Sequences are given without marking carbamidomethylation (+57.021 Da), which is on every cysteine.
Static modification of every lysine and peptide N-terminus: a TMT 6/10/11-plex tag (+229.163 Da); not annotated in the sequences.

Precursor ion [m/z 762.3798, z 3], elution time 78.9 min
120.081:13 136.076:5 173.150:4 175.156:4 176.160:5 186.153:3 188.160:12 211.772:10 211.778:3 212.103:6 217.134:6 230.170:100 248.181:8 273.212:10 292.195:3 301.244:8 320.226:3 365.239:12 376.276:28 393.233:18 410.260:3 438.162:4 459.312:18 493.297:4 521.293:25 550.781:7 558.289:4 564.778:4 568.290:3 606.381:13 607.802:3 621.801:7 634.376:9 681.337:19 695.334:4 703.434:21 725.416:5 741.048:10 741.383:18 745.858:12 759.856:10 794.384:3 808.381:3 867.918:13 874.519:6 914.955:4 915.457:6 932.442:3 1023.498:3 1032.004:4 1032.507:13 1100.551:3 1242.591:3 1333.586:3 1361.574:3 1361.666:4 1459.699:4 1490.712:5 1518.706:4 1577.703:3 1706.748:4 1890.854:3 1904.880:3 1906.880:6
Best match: YQLQSQENFEPFM(ox)K and a sodium ion in place of a proton (+21.982 Da), position not fixed by the fragments
Confidence: 0.40
Alternatives: another sequence or form 0.60
Interpreted peaks: 230.170 whole tag, 376.276 y1, 521.293 b2, 703.434 y4-64, 459.312 y2-64, 393.233 b1, 741.383 prec-64^3+i, 120.081 Imm-F, 606.381 a3, 365.239 a1, 741.048 prec-64^3, 634.376 b3, 1490.712 a10, 136.076 Imm-Y, 493.297 a2, 1518.706 b10, 1459.699 y10-64, 1242.591 b8

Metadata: The material is from Mus musculus. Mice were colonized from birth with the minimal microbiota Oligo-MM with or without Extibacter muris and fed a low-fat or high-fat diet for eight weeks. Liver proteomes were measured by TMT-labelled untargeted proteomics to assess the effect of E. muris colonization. Liver lysed in urea/CHAPS buffer, desalted, TMT-10-plex labelled; nano-UPLC (C18, 150 min gradient) on Q Exactive HF; search against mouse UniProt in ProteomeDiscoverer 2.2. Sample conditions: material: liver. The enzyme used for digestion was trypsin. For these measurements the instrument was Q Exactive HF.